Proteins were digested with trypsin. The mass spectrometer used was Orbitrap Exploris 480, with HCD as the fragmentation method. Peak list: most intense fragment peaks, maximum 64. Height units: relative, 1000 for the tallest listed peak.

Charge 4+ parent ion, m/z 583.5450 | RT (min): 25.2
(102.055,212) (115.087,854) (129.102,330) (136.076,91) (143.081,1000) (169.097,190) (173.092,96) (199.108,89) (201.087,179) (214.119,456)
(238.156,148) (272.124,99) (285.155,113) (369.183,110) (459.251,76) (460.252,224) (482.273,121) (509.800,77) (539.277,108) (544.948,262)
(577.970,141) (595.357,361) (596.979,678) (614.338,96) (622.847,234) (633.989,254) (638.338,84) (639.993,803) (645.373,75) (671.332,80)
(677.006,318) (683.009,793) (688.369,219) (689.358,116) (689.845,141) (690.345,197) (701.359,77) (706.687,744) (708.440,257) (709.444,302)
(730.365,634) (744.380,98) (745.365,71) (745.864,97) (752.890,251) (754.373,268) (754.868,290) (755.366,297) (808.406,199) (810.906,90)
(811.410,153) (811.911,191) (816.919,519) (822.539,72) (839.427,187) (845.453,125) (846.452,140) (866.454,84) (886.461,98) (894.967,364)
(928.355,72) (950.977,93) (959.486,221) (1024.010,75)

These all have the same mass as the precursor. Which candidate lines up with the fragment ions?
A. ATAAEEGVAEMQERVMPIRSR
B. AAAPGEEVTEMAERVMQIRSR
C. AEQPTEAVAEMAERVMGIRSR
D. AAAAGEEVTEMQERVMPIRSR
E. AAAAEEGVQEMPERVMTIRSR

Answer: E (AAAAEEGVQEMPERVMTIRSR).

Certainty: 0.99
Fragment annotation: b2 at 143.081, a2 at 115.087, y16³⁺ at 639.993, y17³⁺ at 683.009, y18³⁺ at 706.687, y15³⁺ at 596.979, y19³⁺ at 730.365, y13²⁺ at 816.919, b3 at 214.119, y15²⁺ at 894.967, y13³⁺ at 544.948, y12²⁺ at 752.890, y10²⁺ at 622.847, y16²⁺ at 959.486, y11²⁺ at 688.369, E immonium at 102.055, y13-NH3²⁺ at 808.406, internal AE at 201.087, y14³⁺ at 577.970, b4 at 285.155, internal AAE at 272.124, y12-NH3²⁺ at 744.380, y10-NH3²⁺ at 614.338, internal AE-CO at 173.092, y16-NH3²⁺ at 950.977, y14²⁺ at 866.454, y8²⁺ at 509.800, y11³⁺ at 459.251, y17²⁺ at 1024.010
Probable co-eluting peptide: PRDIIILECTEAKAEGKPTSR/4 at m/z 582.57, with y4 at 460.252, b4 at 482.273, b5 at 595.357, y6 at 645.373, b6 at 708.440, y8 at 845.453